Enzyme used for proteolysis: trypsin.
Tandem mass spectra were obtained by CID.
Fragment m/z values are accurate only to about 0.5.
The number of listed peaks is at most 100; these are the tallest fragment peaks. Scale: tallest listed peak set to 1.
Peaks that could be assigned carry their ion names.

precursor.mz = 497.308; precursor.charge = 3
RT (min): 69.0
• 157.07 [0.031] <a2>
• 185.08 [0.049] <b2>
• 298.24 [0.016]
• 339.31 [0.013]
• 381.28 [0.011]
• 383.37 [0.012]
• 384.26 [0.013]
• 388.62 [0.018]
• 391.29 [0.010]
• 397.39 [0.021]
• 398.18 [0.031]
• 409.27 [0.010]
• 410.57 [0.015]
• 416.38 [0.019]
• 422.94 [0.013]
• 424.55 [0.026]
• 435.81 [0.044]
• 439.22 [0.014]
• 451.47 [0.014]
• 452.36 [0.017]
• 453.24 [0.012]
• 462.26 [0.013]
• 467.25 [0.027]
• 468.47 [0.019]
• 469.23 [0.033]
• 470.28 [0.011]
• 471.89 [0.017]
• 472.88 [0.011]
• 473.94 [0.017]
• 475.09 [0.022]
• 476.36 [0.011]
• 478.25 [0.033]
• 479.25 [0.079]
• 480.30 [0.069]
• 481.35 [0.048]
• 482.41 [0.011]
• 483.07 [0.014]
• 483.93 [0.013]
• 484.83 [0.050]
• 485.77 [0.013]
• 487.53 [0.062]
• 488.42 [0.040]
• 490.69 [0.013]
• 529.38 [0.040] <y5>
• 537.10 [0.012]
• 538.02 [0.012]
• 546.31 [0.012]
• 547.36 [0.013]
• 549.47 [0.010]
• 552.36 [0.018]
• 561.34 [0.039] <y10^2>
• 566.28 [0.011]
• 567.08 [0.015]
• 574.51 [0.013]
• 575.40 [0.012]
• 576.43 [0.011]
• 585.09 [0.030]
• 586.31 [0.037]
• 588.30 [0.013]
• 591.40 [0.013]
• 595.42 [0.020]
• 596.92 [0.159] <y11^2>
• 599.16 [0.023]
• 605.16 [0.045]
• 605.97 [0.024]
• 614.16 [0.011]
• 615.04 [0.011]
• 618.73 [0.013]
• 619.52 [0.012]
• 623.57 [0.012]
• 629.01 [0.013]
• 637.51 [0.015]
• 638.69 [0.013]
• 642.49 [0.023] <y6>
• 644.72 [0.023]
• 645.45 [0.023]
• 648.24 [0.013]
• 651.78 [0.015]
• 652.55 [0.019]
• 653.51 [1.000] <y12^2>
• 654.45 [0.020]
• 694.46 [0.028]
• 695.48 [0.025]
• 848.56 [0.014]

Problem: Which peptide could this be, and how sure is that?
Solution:
- AILADHNLLLGVIK (prob. 99%)

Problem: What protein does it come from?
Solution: DNA gyrase subunit A (gyrA, A0A1M6C5E6, Butyrivibrio fibrisolvens), residues 484 to 497.